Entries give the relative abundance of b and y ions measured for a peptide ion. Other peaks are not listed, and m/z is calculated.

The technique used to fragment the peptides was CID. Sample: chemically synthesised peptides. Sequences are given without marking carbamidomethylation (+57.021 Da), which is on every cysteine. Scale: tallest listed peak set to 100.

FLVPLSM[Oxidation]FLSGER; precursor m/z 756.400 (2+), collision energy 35
261.160	10	b2
360.228	7	b3
361.183	3	y3
448.215	5	y4
457.281	1	b4
471.721	1	y8²⁺
528.263	2	y9²⁺
561.299	2	y5
570.365	2	b5
576.790	100	y10²⁺
626.324	22	y11²⁺
657.397	3	b6
682.866	7	y12²⁺
708.367	5	y6
804.432	2	b7
855.403	3	y7
942.435	5	y8
951.501	6	b8
1055.519	2	y9
1064.585	5	b9
1151.617	2	b10
1152.572	62	y10
1251.640	4	y11
1337.681	2	b12

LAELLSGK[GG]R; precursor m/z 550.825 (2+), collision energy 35
175.119	4	y1
185.128	10	b2
314.171	27	b3
337.701	3	y5²⁺
394.243	1	y6²⁺
417.257	7	y2
427.255	30	b4
458.764	22	y7²⁺
474.278	47	y3
494.283	27	y8²⁺
540.339	28	b5
561.310	100	y4
627.371	11	b6
674.394	57	y5
684.393	2	b7
787.478	24	y6
916.521	10	y7
926.531	7	b8
987.558	2	y8

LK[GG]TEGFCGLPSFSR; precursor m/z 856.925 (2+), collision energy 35
262.151	1	y2
356.229	9	b2
409.219	3	y3
457.277	4	b3
496.251	3	y4
586.320	4	b4
593.304	100	y5
643.341	2	b5
706.388	5	y6
726.353	1	b12²⁺
763.410	17	y7
769.869	2	b13²⁺
790.409	10	b6
800.383	19	y13²⁺
923.440	18	y8
950.440	14	b7
1007.461	4	b8
1070.509	6	y9
1120.546	57	b9
1127.530	21	y10
1217.598	2	b10
1256.573	12	y11
1304.630	2	b11
1357.620	38	y12
1451.699	3	b12
1538.731	3	b13

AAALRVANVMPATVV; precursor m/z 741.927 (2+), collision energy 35
318.202	2	y3
483.304	4	b5
486.292	54	y5
582.372	4	b6
583.329	4	b12²⁺
617.333	67	y6
633.853	31	b13²⁺
653.409	17	b7
683.387	33	b14²⁺
716.401	2	y7
767.452	6	b8
830.444	9	y8
866.521	72	b9
997.561	100	b10
1000.550	2	y10
1165.651	9	b12
1266.699	6	b13

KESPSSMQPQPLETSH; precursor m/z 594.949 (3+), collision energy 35
243.109	2	y2
258.145	2	b2
342.172	14	y6²⁺
344.156	3	y3
345.177	8	b3
374.171	4	b7²⁺
438.200	14	b8²⁺
442.230	1	b4
454.727	100	y8²⁺
473.199	5	y4
486.726	4	b9²⁺
518.757	11	y9²⁺
529.262	5	b5
550.756	59	b10²⁺
584.277	5	y10²⁺
586.283	16	y5
616.294	9	b6
627.793	1	y11²⁺
655.824	3	b12²⁺
671.309	1	y12²⁺
683.336	76	y6
719.835	20	y13²⁺
747.334	14	b7
763.351	6	y14²⁺
770.869	1	b14²⁺
811.394	2	y7
814.385	3	b15²⁺
827.872	3	y15²⁺
875.393	45	b8
908.447	40	y8
1036.506	1	y9
1100.504	4	b10

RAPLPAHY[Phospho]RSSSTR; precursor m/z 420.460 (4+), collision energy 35
163.103	3	b3²⁺
175.119	3	y1
228.146	13	b2
268.171	7	b5²⁺
276.167	1	y2
303.690	2	b6²⁺
325.198	8	b3
347.186	2	y6²⁺
358.489	33	y8³⁺
363.199	3	y3
372.219	4	b7²⁺
381.525	7	b9³⁺
410.536	15	b10³⁺
414.519	100	y10³⁺
438.282	61	b4
439.547	8	b11³⁺
450.231	1	y4
452.214	2	y11³⁺
468.700	18	y7²⁺
484.565	2	y12³⁺
493.734	1	b8²⁺
502.240	2	b13³⁺
508.244	5	y13³⁺
537.263	51	y5
571.785	2	b9²⁺
572.748	41	y9²⁺
606.372	10	b6
621.275	54	y10²⁺
677.817	1	y11²⁺
693.364	2	y6
726.343	2	y12²⁺
743.431	1	b7

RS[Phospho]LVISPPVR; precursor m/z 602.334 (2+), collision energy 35
175.119	7	y1
324.107	17	b2
325.175	1	b5²⁺
368.691	2	b6²⁺
371.240	5	y3
384.242	1	y7²⁺
417.218	2	b7²⁺
437.191	6	b3
468.293	100	y4
515.278	2	b9²⁺
524.284	21	y9²⁺
536.259	42	b4
555.325	83	y5
649.343	44	b5
668.409	48	y6
736.375	19	b6
767.477	23	y7
833.428	2	b7
880.561	29	y8
1029.549	14	b9
1047.560	4	y9

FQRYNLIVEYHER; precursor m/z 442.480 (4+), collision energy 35
175.119	8	y1
216.621	5	b3²⁺
221.114	7	y3²⁺
276.134	10	b2
278.136	3	y6³⁺
298.153	2	b4²⁺
302.646	68	y4²⁺
304.162	11	y2
315.831	6	y7³⁺
353.526	5	y8³⁺
355.174	17	b5²⁺
367.167	10	y5²⁺
391.540	2	y9³⁺
411.716	24	b6²⁺
416.701	97	y6²⁺
432.235	8	b3
445.895	6	y10³⁺
468.259	8	b7²⁺
473.243	66	y7²⁺
488.586	2	b11³⁺
497.928	100	y11³⁺
517.793	4	b8²⁺
529.785	24	y8²⁺
531.600	3	b12³⁺
540.615	92	y12³⁺
582.314	8	b9²⁺
586.807	5	y9²⁺
595.299	4	b4
604.284	18	y4
668.338	4	y10²⁺
709.342	11	b5
733.326	20	y5
822.426	12	b6
832.395	12	y6
935.510	2	b7

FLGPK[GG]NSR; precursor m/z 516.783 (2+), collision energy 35
261.160	8	b2
262.151	4	y2
318.181	3	b3
358.196	14	y5²⁺
376.194	3	y3
386.707	100	y6²⁺
443.249	10	y7²⁺
618.332	1	y4
657.372	2	b5
715.385	6	y5
771.415	3	b6
772.406	40	y6

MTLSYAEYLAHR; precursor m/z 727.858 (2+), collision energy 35
233.095	2	b2
312.178	7	y2
346.180	3	b3
383.215	13	y3
430.225	3	y7²⁺
433.212	7	b4
496.299	13	y4
511.756	3	y8²⁺
555.272	20	y9²⁺
596.275	9	b5
611.814	54	y10²⁺
640.803	1	b11²⁺
659.362	31	y5
662.338	11	y11²⁺
667.312	6	b6
788.405	38	y6
796.355	3	b7
859.442	100	y7
959.418	2	b8
1022.505	53	y8
1072.502	2	b9
1109.537	33	y9
1143.539	2	b10
1222.621	9	y10
1280.598	7	b11
1323.669	2	y11

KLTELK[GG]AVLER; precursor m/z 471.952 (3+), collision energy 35
175.119	5	y1
242.186	7	b2
258.661	3	y4²⁺
294.179	1	y5²⁺
304.162	18	y2
343.234	7	b3
414.253	39	b6²⁺
415.248	48	y6²⁺
417.246	95	y3
449.771	20	b7²⁺
499.306	28	b8²⁺
516.314	60	y4
536.311	3	y8²⁺
555.848	7	b9²⁺
585.361	51	b5
586.835	19	y9²⁺
587.351	100	y5
620.369	5	b10²⁺
643.377	12	y10²⁺
827.499	6	b6
829.489	2	y6
898.536	4	b7

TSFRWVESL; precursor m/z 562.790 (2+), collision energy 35
189.087	4	b2
219.134	44	y2
348.177	19	y3
447.245	5	y4
453.727	12	b7²⁺
468.751	2	y7²⁺
492.257	10	b4
497.243	94	b8²⁺
512.267	2	y8²⁺
633.324	7	y5
678.336	10	b5
777.404	80	b6
789.425	6	y6
906.447	100	b7
936.494	18	y7
993.479	16	b8